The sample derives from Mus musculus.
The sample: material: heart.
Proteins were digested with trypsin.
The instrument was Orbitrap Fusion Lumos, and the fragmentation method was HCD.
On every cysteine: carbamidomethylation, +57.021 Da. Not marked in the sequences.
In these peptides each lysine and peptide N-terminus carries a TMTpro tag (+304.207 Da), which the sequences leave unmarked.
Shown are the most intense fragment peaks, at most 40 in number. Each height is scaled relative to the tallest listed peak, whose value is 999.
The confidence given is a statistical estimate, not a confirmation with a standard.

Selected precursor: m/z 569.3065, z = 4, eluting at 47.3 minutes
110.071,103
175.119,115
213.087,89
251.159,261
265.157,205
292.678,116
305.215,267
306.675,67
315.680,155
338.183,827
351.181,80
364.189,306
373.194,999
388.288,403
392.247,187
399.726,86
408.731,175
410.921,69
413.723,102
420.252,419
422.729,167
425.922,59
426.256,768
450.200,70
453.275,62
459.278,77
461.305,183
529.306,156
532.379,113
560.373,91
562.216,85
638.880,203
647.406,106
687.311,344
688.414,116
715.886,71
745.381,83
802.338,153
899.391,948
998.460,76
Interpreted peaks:
- 175.119: y1 +R
- 338.183: y2 +Y
- 687.311: y5 +FSD
- 802.338: y6 +D
- 899.391: y7 +P
- 450.200: y7(2+)
- 998.460: y8 +V
- 715.886: y9(2+) +K
- 392.247: b1 +S
- 529.306: b2 +H
- 265.157: b2(2+)
- 315.680: b3(2+) +T
- 745.381: b4 +D
- 373.194: b4(2+)
- 422.729: b5(2+) +V
- 638.880: b6(2+) +K
- 426.256: b6(3+)
- 688.414: b7(2+) +V
- 459.278: b7(3+)
- 306.675: b3-H2O(2+)
- 364.189: b4-H2O(2+)
- 413.723: b5-H2O(2+)
- 213.087: internal PD
- 532.379: internal VK
- 562.216: internal PDFSD
- 647.406: internal DVK
- 110.071: imm H
- 305.215: whole tag
Match: SHTDVKVPDFSDYR
Probability correct: 99%
Mods: only the fixed ones
Chemical formula: C89[13C]14H158N22[15N]4O31
Theoretical neutral mass: 2273.1937 Da
Error: +1.4 ppm
Bonds covered: 11 of 13
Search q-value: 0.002
Protein: Cytochrome b-c1 complex subunit Rieske, mitochondrial (Uqcrfs1, Q9CR68)
Position in protein: 79-92
Organism: Mus musculus
Neutral mass: 2273.197 Da